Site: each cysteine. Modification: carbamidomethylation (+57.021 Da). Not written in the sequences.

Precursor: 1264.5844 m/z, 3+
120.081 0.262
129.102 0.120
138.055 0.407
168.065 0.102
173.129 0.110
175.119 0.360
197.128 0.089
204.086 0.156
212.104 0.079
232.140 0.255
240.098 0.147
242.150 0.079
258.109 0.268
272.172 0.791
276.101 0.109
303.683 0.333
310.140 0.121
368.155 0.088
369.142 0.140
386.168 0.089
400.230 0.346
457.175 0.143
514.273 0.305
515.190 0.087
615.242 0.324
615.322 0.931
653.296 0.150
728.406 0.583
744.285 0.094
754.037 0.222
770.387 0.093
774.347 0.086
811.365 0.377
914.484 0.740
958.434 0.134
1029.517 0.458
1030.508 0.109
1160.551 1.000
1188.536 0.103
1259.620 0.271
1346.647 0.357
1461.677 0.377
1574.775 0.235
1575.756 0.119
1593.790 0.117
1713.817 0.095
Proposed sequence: GTPPDM(ox)PVFTEQM(ox)QIQQEQLDSVMDWLTNQPR
Certainty: very strong, 99%
Modifications: oxidation on M6 and oxidation on M13 | Explained intensity: 76% | From protein: BOS complex subunit NCLN (NCLN, Q969V3) | Residues: 433-464 | Observed mass: 3790.731 Da
Annotation: immonium F at 120.081; y(1) at 175.119; int(PV) at 197.128; int(EQ-H2O) at 240.098; int(QI) at 242.150; int(EQ) at 258.109; y(2) at 272.172; int(QM(ox)) at 276.101; int(PPD) at 310.140; int(QQE-H2O) at 368.155; int(QQE) at 386.168; y(3) at 400.230; int(PPDM(ox)) at 457.175; y(4) at 514.273; b(6) at 615.242; y(5) at 615.322; int(PPDM(ox)PV) at 653.296; y(6) at 728.406; b(8) at 811.365; y(7) at 914.484; b(9) at 958.434; y(8) at 1029.517; y(9) at 1160.551; y(10) at 1259.620; y(11) at 1346.647; y(12) at 1461.677; y(13) at 1574.775

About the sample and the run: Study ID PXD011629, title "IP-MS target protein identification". Conditions of this sample: material: SDS-PAGE gel band of immunoprecipitate; treatment: immunoprecipitation with monoclonal antibody; extract: antibody pull-down, in-gel digest. For digestion, trypsin was used. MS2 fragmentation method: HCD.